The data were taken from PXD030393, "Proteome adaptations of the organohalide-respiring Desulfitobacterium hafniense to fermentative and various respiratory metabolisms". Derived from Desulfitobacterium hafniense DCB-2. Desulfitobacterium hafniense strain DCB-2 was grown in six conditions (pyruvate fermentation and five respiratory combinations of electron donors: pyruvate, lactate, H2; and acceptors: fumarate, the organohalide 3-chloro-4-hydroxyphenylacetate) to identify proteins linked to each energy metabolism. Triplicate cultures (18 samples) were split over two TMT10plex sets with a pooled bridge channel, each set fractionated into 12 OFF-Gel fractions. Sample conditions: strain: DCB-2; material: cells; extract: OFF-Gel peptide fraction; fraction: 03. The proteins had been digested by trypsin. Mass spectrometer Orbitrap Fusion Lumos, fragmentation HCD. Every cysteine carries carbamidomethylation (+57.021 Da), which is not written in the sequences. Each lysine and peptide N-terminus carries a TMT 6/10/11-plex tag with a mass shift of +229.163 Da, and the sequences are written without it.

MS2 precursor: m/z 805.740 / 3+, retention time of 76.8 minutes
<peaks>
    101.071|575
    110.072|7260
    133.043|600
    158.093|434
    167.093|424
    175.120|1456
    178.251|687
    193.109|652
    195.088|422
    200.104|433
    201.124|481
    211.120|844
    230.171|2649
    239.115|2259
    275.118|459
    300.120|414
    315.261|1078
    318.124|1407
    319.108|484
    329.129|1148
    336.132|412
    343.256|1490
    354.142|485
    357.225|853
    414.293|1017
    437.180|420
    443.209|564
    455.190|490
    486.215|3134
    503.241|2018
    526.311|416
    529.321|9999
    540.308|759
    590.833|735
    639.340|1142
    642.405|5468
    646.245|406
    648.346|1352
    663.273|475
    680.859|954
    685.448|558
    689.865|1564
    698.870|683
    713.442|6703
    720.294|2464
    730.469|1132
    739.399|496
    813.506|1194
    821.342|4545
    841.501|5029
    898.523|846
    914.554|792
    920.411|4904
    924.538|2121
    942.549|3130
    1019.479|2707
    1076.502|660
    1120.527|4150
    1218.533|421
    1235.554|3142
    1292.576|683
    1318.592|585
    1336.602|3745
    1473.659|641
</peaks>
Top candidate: IADIAQTHTDTVVTGCPACR (high)
Source protein: Glycolate oxidase iron-sulfur subunit (Dhaf_4517, B8FWM0); Position in protein: 376-395; Taxon: Desulfitobacterium hafniense; Neutral mass: 2414.198 Da; Residues the ladder does not order: P17-C19
What each peak is:
<peaks>
    101.071|575 [Imm-Q]
    110.072|7260 [Imm-H]
    133.043|600 [Imm-C(cam)]
    158.093|434 [y1-NH3]
    167.093|424 [unknown]
    175.120|1456 [y1]
    178.251|687 [unknown]
    193.109|652 [unknown]
    195.088|422 [unknown]
    200.104|433 [internal AQ]
    201.124|481 [internal TV]
    211.120|844 [internal TH-CO]
    230.171|2649 [whole tag]
    239.115|2259 [internal TH]
    275.118|459 [unknown]
    300.120|414 [unknown]
    315.261|1078 [a1]
    318.124|1407 [y2-NH3]
    319.108|484 [internal TGC]
    329.129|1148 [internal CPA]
    336.132|412 [internal HTD-H2O]
    343.256|1490 [b1]
    354.142|485 [internal HTD]
    357.225|853 [unknown]
    414.293|1017 [b2]
    437.180|420 [unknown]
    443.209|564 [unknown]
    455.190|490 [internal THTD]
    486.215|3134 [y4-NH3]
    503.241|2018 [y4]
    526.311|416 [unknown]
    529.321|9999 [b3]
    540.308|759 [b8++]
    590.833|735 [b9++]
    639.340|1142 [b10-H2O++]
    642.405|5468 [b4]
    646.245|406 [y5-NH3]
    648.346|1352 [b10++]
    663.273|475 [y5]
    680.859|954 [unknown]
    685.448|558 [a5]
    689.865|1564 [b11-H2O++]
    698.870|683 [b11++]
    713.442|6703 [b5]
    720.294|2464 [y6]
    730.469|1132 [unknown]
    739.399|496 [b12-H2O++]
    813.506|1194 [a6]
    821.342|4545 [y7]
    841.501|5029 [b6]
    898.523|846 [unknown]
    914.554|792 [a7]
    920.411|4904 [y8]
    924.538|2121 [b7-H2O]
    942.549|3130 [b7]
    1019.479|2707 [y9]
    1076.502|660 [unknown]
    1120.527|4150 [y10]
    1218.533|421 [y11-NH3]
    1235.554|3142 [y11]
    1292.576|683 [unknown]
    1318.592|585 [y12-H2O]
    1336.602|3745 [y12]
    1473.659|641 [y13]
</peaks>